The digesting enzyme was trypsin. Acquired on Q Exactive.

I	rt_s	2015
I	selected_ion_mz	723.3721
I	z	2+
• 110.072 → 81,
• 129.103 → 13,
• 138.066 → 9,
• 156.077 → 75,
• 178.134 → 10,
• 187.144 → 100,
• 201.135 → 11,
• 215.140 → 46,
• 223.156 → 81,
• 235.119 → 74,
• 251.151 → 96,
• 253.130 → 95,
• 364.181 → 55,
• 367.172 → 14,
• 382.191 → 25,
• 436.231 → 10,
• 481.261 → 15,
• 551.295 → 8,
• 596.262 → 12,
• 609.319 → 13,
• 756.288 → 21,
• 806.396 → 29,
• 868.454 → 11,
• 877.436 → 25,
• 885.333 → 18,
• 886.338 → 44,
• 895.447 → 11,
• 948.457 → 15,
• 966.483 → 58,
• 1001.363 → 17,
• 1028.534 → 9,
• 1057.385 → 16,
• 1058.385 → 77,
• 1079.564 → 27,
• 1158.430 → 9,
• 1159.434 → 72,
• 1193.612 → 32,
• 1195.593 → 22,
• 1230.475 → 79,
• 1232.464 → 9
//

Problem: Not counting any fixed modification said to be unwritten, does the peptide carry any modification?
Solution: The answer is no.

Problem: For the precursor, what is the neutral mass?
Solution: Taking the proton mass 1.00728 off the m/z and then multiplying by 2 gives 1444.730 Da.

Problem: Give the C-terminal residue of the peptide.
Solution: The residue is histidine (H).

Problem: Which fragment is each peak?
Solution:
- 156.077: y1
- 253.130: y2
- 367.172: y3
- 551.295: y5
- 1195.593: y11
- 251.151: b2
- 382.191: b3
- 481.261: b4
- 609.319: b5
- 895.447: b8
- 966.483: b9
- 1079.564: b10
- 1193.612: b11
- 138.066: y1-H2O
- 235.119: y2-H2O
- 364.181: b3-H2O
- 806.396: b7-H2O
- 877.436: b8-H2O
- 223.156: a2
- 110.072: imm H

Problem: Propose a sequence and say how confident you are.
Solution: HLMVQNTAALNPH (99%)

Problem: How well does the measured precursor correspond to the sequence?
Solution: The deviation from the calculated m/z of 723.3695 is +3.5 ppm.

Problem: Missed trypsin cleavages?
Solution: Missed sites: 0.